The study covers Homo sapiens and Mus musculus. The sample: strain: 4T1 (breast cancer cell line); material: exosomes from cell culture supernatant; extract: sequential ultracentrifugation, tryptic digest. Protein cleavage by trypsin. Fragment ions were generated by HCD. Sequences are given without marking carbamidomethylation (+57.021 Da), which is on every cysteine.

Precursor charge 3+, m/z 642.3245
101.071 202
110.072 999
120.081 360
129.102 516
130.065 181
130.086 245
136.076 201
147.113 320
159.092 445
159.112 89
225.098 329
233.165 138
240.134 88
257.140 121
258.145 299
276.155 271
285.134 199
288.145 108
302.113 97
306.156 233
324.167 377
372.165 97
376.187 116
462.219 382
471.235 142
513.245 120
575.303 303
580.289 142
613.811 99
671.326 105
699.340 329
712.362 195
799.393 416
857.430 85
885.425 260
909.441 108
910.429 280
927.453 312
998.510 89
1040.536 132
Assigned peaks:
ion	m/z
y1+	147.11
y2+	276.16
y4+	462.22
y5+	575.30
y6+	712.36
y7+	799.39
y8+	927.45
y9+	1040.54
y10++	613.81
y11++	671.33
y14+++	580.29
b3+	324.17
b4+	471.24
b6+	699.34
b7+	885.43
b8+	998.51
y1-H2O+	129.10
y1-NH3+	130.09
y2-H2O+	258.15
y8-H2O+	909.44
y8-NH3+	910.43
b3-H2O+	306.16
a2+	159.11
a7+	857.43
SH internal	225.10
HF-CO internal	257.14
HF internal	285.13
DW internal	302.11
SHF internal	372.17
FLD internal	376.19
HFLD internal	513.25
imm Q	101.07
imm H	110.07
imm F	120.08
imm W	159.09
Match: VSHFLDWIQSHIGEEK (99%)
Mods: none; Formula: C88H129N23O26; Error: +2.0 ppm; Species: Mus musculus; Order taken from the database: V1-S2, G13-E14